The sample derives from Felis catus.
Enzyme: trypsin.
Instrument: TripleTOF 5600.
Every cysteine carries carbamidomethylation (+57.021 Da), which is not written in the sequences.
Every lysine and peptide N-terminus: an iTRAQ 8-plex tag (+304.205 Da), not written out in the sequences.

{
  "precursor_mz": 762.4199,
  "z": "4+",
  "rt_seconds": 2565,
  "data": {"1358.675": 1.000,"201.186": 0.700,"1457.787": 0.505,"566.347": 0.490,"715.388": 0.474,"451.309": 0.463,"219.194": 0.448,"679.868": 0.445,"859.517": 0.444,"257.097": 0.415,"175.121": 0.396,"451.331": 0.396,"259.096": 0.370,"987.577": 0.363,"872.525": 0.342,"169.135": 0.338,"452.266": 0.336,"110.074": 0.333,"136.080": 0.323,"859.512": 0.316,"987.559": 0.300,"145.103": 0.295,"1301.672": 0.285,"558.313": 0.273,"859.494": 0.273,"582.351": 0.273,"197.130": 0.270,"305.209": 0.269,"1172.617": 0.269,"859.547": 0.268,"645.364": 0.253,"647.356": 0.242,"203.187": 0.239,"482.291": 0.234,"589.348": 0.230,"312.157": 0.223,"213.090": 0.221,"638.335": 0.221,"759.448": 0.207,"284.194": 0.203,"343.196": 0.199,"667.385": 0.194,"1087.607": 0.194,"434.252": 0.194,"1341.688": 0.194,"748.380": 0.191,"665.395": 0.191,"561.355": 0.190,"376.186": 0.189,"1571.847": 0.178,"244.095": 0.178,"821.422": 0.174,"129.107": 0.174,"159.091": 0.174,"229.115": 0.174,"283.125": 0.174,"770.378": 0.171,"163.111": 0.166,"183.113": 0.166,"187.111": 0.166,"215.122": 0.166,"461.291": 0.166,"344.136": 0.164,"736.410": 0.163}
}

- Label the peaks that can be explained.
  internal GEG: 244.095
internal PVD: 312.157
internal IFD: 376.186
b7 2+: 558.313
a2: 561.355
y2: 566.347
b2: 589.348
b4: 759.448
y5: 859.517
b5: 872.525
b6: 987.559
b8: 1172.617
b9: 1301.672
b10-NH3: 1341.688
b10: 1358.675
b11: 1457.787

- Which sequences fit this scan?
  FHGILDQGEGVLIIFDEPPVDK, secure

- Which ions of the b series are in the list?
  b2, b4, b5, b6, b7, b8, b9, b10 and b11.

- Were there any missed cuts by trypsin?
  Missed cleavages: none.